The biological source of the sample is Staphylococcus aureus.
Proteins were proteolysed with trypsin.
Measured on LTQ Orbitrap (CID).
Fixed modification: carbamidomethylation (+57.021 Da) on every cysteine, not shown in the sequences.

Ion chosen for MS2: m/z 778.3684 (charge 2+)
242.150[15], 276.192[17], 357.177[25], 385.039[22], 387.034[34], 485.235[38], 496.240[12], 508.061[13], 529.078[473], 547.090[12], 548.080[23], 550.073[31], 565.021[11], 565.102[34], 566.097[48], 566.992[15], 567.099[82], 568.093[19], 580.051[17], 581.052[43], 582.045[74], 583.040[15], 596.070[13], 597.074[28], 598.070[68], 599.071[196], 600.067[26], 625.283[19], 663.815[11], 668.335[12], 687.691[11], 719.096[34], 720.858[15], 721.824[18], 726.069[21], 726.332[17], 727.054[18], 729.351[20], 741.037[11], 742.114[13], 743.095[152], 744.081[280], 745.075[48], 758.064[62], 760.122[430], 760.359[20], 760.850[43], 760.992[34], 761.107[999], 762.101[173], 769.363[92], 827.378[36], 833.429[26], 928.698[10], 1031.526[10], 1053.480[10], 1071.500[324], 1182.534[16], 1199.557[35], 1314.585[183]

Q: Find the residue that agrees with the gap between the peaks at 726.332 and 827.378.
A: Between the peaks lies a gap of 101.046, matching threonine (T), for which the residue mass is 101.048.

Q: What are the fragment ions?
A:
496.240  y4
625.283  y5
726.332  y6
827.378  y7
1071.500  y9
1199.557  y10
1314.585  y11
721.824  y12²⁺
242.150  b2
357.177  b3
485.235  b4
729.351  b6
1053.480  y9-H2O
1182.534  y10-NH3
769.363  precursor-H2O²⁺

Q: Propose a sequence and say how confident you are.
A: IQDQPFTTEDYAK (prob. 99%)

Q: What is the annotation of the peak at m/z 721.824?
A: Peak at m/z 721.824, assigned y12²⁺: the last 12 residues (QDQPFTTEDYAK), charge 2+.

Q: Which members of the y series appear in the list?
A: y4, y5, y6, y7, y9, y10, y11 and y12.

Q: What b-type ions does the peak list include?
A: b2, b3, b4 and b6.